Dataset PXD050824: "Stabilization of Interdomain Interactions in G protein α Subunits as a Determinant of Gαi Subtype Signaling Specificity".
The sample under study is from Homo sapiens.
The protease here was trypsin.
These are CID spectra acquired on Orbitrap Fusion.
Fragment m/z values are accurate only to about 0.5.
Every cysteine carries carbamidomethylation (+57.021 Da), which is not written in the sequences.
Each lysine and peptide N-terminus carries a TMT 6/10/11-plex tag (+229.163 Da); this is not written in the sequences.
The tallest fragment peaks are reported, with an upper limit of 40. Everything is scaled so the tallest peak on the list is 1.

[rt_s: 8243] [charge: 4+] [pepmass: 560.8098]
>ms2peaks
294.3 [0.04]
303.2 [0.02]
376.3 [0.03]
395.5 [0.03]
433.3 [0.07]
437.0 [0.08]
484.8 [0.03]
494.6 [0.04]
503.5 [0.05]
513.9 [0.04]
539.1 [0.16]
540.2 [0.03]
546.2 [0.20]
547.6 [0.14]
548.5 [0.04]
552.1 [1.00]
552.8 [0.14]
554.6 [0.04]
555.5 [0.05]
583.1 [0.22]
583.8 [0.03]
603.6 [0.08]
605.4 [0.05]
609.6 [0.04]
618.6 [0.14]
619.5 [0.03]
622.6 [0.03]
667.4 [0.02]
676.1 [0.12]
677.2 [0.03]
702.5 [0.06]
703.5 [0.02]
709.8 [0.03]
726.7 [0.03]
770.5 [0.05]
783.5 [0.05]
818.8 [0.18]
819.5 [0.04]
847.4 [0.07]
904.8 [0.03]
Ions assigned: 376.3: y1 +K, 433.3: y2 +G, 605.4: y4 +GD, 303.2: y4++, 554.6: y8++, 583.1: y9++ +G, 618.6: y10++ +A, 676.1: y11++ +D, 555.5: b3 +LLV, 702.5: b4 +F, 539.1: b8++, 818.8: b13++, 703.5: b4 isotope
Candidate: LLVFSTDAGFHFAGDGK [99%]
Elemental formula: C99[13C]8H160N22[15N]2O28; Calculated mass: 2239.2043 Da; Precursor error: +2.6 ppm; Protein match: Integrin beta-1 (ITGB1, P05556); Position in protein: 273-289; Protein's organism: Homo sapiens; Precursor neutral mass: 2239.210 Da; Residues whose order the peaks leave open: L1-V3, S5-T6, F10-A13, G14-D15